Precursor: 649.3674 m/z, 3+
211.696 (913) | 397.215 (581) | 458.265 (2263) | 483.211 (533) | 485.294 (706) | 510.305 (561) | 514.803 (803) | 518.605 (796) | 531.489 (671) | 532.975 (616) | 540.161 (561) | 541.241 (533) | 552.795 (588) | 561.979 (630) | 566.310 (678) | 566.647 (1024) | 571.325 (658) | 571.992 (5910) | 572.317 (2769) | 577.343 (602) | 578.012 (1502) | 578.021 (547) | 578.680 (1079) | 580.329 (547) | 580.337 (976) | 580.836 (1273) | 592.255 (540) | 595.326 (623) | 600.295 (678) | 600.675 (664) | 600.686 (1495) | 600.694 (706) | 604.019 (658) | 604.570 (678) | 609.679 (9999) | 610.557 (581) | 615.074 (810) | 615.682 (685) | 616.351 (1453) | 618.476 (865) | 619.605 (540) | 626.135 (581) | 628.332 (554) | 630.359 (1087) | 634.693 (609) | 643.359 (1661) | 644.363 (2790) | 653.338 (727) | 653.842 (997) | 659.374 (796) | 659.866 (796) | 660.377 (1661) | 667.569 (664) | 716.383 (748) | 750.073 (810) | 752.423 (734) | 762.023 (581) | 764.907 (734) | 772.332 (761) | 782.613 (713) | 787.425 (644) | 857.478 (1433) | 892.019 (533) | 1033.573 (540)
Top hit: (ac)-GDKGTRVFKKASPNGKLT (0.90)
PTMs: acetylation on the N-terminus
Formula: C85H144N26O26
Calculated mass: 1945.0745 Da
Error: +3.0 ppm
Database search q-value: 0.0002
Taxon: Mus musculus
Peak assignments: y9++ (458.27), b5-H2O (483.21), b10-H2O++ (571.33), y16+++ (578.01), b10++ (580.33), y17+++ (616.35), parent-H2O+++ (643.36), b12++ (659.37), y7 (716.38), b14++ (764.91), y8 (787.43), b16++ (857.48)

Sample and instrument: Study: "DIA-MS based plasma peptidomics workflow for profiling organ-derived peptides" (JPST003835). Species of origin: Mus musculus. These are peptides measured without any protease digest. Source instrument: timsTOF HT.